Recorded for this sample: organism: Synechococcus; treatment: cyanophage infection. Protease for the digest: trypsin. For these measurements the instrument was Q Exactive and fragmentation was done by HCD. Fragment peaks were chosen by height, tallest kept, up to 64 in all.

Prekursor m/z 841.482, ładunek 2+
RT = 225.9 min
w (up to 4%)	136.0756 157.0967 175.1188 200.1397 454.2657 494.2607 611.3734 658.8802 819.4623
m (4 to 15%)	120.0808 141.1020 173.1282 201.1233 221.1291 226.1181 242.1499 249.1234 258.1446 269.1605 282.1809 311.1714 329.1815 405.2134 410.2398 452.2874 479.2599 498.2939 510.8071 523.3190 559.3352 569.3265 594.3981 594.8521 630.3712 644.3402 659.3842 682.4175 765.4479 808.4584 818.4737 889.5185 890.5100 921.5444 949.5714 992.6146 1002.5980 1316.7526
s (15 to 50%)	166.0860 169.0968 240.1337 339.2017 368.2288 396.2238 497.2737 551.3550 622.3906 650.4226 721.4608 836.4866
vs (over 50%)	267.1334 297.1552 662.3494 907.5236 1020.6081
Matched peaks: 1020.61 [b10] | 297.16 [internal PAAG] | 267.13 [y2] | 907.52 [b9] | 662.35 [y7] | 240.13 [internal PAA] | 396.22 [internal PAAGV] | 169.10 [b2] | 836.49 [b8] | 497.27 [internal PAAGVT] | 166.09 [y1] | 339.20 [internal PLQ] | 551.36 [internal PLQLV] | 622.39 [b6] | 721.46 [b7] | 650.42 [internal PLQLVV] | 452.29 [internal PLQL] | 523.32 [b5] | 120.08 [immonium F] | 141.10 [a2] | 329.18 [internal AGVT] | 258.14 [internal GVT] | 201.12 [internal VT] | 410.24 [b4] | 992.61 [a10] | 644.34 [y7-H2O] | 1316.75 [b14] | 1002.60 [b10-H2O] | 249.12 [y2-H2O] | 889.52 [b9-H2O] | 818.47 [b8-H2O] | 242.15 [internal LQ] | 405.21 [y4-H2O] | 594.40 [a6] | 282.18 [b3] | 173.13 [internal VT-CO] | 494.26 [y5] | 819.46 [b8-NH3] | 157.10 [internal GV]
Proposed sequence: APLQLVVDAIPAAGVTF
Certainty: near certain, 99%
Other contenders: none found
Calculated monoisotopic mass: 1680.9451 Da
Cleavages seen: 13 of 16
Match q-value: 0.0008
Precursor neutral mass: 1680.949 Da
Peptide ends: one end was not made by the enzyme